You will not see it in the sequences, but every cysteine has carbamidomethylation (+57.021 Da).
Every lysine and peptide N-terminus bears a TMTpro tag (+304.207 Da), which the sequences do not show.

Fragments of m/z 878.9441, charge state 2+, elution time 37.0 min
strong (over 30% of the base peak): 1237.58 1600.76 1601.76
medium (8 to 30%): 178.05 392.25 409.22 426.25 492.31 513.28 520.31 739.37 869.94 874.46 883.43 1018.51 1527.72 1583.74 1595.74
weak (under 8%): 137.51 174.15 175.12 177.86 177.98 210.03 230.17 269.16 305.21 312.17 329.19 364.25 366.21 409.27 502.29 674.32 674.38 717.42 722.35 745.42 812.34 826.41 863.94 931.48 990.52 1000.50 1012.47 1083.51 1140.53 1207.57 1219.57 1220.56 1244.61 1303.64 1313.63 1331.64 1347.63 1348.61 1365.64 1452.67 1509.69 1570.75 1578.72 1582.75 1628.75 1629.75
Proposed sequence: SQPGAEGSPESPPGR
How sure: confident, 99%
Molecular formula: C67[13C]7H118N20[15N]2O27 | Calculated mass: 1755.8712 Da | From protein: Muscarinic acetylcholine receptor M1 (Chrm1, P12657) | Organism: Mus musculus
Interpreted peaks: 175.12 is y1; 329.19 is y3; 426.25 is y4; 513.28 is y5; 739.37 is y7; 826.41 is y8; 883.43 is y9; 1012.47 is y10; 1083.51 is y11; 1140.53 is y12; 1237.58 is y13; 1365.64 is y14; 392.25 is b1; 520.31 is b2; 674.38 is b4; 745.42 is b5; 874.46 is b6; 931.48 is b7; 1018.51 is b8; 1244.61 is b10; 1331.64 is b11; 312.17 is y3-NH3; 409.22 is y4-NH3; 722.35 is y7-NH3; 1219.57 is y13-H2O; 1220.56 is y13-NH3; 1347.63 is y14-H2O; 1348.61 is y14-NH3; 674.32 is y14-H2O²⁺; 502.29 is b2-H2O; 1000.50 is b8-H2O; 1313.63 is b11-H2O; 364.25 is a1; 492.31 is a2; 717.42 is a5; 990.52 is a8; 1303.64 is a11; 869.94 is precursor-H2O²⁺; 305.21 is cleaved tag

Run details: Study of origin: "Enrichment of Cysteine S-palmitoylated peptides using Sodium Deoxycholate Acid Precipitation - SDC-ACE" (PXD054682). Species listed for the study: Acyrthosiphon pisum and Mus musculus. Digested with trypsin. The fragments were produced by HCD.